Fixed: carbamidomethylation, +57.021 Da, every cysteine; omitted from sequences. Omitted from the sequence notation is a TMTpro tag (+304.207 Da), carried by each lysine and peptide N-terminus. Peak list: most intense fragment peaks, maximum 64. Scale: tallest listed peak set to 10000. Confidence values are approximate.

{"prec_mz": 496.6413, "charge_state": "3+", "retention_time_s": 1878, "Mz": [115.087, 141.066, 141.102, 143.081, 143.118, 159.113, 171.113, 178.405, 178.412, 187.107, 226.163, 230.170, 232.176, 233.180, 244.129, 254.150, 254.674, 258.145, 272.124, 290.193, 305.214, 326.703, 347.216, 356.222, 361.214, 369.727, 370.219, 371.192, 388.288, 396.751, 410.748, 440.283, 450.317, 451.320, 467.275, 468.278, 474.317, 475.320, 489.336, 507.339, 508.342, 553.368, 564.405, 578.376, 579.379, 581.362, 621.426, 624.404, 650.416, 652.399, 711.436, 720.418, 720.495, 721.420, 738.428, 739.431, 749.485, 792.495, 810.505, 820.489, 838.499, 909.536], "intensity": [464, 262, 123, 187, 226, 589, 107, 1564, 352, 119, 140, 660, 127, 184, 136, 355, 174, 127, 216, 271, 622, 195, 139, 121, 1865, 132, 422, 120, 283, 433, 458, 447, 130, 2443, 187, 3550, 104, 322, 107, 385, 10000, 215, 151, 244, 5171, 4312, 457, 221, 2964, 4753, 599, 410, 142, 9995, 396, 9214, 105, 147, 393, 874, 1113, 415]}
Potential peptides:
* YLASVAAGK, 99%
Modified residues: only the fixed ones
Molecular formula: C56[13C]14H116N12[15N]4O18
Theoretical neutral mass: 1486.9005 Da
Intensity explained: 84%
Bonds covered: 8 of 8
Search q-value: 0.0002
Species: Homo sapiens
Observed mass: 1486.902 Da
Fragment matches: 115.087 internal AA-28 | 143.081 internal AA | 143.118 internal VA-28 | 159.113 internal SV-28 | 171.113 internal VA | 187.107 internal SV | 226.163 y1(2+) | 254.674 y2(2+) | 258.145 internal ASV | 290.193 y3(2+) | 305.214 tag ion | 440.283 a1 | 451.320 y1 | 468.278 b1 | 508.342 y2 | 553.368 a2 | 579.379 y3 | 581.362 b2 | 624.404 a3 | 650.416 y4 | 652.399 b3 | 711.436 a4 | 721.420 b4-18 | 739.431 b4 | 749.485 y5 | 810.505 a5 | 820.489 b5-18 | 838.499 b5 | 909.536 b6

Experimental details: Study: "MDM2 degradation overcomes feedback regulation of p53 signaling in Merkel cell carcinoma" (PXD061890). Material from Homo sapiens was analysed. Digested with trypsin. Spectra from Orbitrap Fusion Lumos, fragmentation method HCD.